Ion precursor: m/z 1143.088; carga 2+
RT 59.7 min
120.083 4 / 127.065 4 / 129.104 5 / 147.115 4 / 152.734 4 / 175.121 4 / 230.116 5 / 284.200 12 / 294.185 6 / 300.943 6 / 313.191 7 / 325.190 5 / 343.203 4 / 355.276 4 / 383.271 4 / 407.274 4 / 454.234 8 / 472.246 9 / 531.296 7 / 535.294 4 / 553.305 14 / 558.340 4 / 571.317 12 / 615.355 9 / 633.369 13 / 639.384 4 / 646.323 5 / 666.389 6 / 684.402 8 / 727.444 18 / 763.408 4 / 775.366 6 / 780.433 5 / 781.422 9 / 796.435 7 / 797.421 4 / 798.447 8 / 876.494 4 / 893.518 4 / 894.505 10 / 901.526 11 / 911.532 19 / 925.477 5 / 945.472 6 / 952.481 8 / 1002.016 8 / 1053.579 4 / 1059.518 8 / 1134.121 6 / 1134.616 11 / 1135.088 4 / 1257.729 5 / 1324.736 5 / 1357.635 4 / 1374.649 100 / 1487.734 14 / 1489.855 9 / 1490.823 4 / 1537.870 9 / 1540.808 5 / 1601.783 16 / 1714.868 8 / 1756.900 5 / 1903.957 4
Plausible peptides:
1) GATLEVLNLPSMNGIEDENLR (99%)
Calculated monoisotopic mass: 2284.1369 Da | Backbone bonds with an ion: 13 of 20 | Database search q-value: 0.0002 | Organism: Carnobacterium maltaromaticum | Measured neutral mass: 2284.161 Da | Order taken from the database: G1-T3, P10-M12, G14-I15, E18-L20
Assigned peaks: 175.121 (y1), 230.116 (b3), 325.190 (b4-H2O), 343.203 (b4), 454.234 (b5-H2O), 472.246 (b5), 531.296 (y4), 553.305 (b6-H2O), 571.317 (b6), 646.323 (y5), 666.389 (b7-H2O), 684.402 (b7), 775.366 (y6), 780.433 (b8-H2O), 781.422 (b8-NH3), 798.447 (b8), 893.518 (b9-H2O), 894.505 (b9-NH3), 911.532 (b9), 945.472 (y8), 1059.518 (y9), 1357.635 (y12-NH3), 1374.649 (y12), 1487.734 (y13), 1601.783 (y14), 1714.868 (y15)
Another precursor seems to contribute: LGIVFTDTDSALKEYPELFK/2 at m/z 1143.62, with 147.115 (y1), 284.200 (b3), 294.185 (y2), 383.271 (b4), 633.369 (y5), 796.435 (y6), 925.477 (y7), 1053.579 (y8), 1324.736 (y11), 1540.808 (y13), 1903.957 (y16)

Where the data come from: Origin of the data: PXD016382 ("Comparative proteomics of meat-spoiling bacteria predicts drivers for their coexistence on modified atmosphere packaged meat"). Sample details: material: bacterial cells; medium: meat simulation medium; time: exponential growth phase. Enzyme used for proteolysis: trypsin. Instrument used: Q Exactive HF-X. Fragmentation used: HCD.